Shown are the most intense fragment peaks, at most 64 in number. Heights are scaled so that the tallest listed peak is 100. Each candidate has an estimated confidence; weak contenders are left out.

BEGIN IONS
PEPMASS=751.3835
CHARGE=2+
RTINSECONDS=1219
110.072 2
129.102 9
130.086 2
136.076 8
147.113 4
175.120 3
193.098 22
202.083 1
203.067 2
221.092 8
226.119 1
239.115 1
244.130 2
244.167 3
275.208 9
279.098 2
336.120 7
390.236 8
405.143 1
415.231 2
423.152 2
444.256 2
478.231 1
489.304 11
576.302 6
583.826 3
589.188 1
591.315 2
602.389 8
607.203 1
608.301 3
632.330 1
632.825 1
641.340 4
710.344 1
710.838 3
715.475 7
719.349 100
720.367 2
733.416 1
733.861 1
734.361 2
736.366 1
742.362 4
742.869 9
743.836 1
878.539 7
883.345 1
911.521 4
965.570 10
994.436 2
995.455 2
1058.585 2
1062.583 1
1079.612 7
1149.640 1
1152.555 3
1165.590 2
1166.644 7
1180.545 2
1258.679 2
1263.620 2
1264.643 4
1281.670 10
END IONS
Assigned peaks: {"y1 +K": 147.113, "y2 +K": 275.208, "y3 +D": 390.236, "y4 +V": 489.304, "y5 +I": 602.389, "y6 +L": 715.475, "y7 +Y": 878.539, "y8 +S": 965.570, "y9 +N": 1079.612, "y10 +S": 1166.644, "y10++": 583.826, "y11 +D": 1281.670, "y11++": 641.340, "b2 +GY": 221.092, "b3 +D": 336.120, "b4 +S": 423.152, "y1-H2O": 129.102, "y1-NH3": 130.086, "y9-NH3": 1062.583, "y11-NH3": 1264.643, "y11-H2O++": 632.330, "y11-NH3++": 632.825, "b4-H2O": 405.143, "b6-NH3": 607.203, "b8-NH3": 883.345, "b9-H2O": 995.455, "a2": 193.098, "precursor-NH3++": 742.869, "int SN": 202.083, "int DS": 203.067, "int DK": 244.130, "int YD": 279.098, "int NSYL": 478.231, "Imm-Y": 136.076}
Candidate sequences:
* GYDSNSYLIVDKK, high
PTMs: none
Theoretical neutral mass: 1500.7460 Da
Intensity explained: 53%
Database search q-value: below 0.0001
Source protein: Metallo-beta-lactamase domain-containing protein (MMP0118, Q6M100)
Species: Methanococcus maripaludis
Measured neutral mass: 1500.752 Da
Stretches of unproven order: G1-Y2
Probable second peptide in the scan: KSDIFPVDVKEPK, 2+, precursor 751.42. Ions: y2 244.167, b5 591.315, y8 911.521, y9 1058.585, b11 1258.679

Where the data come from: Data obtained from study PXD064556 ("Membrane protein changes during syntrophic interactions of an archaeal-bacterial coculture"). Species listed for the study: Nitratidesulfovibrio vulgaris str. Hildenborough and Methanococcus maripaludis S2. Experimental condition: treatment: monoculture; material: whole cells; medium: CCMA medium, anaerobic, 37 °C; time: stationary phase. The proteins had been digested by trypsin. Run on Orbitrap Exploris 480, fragmented with HCD.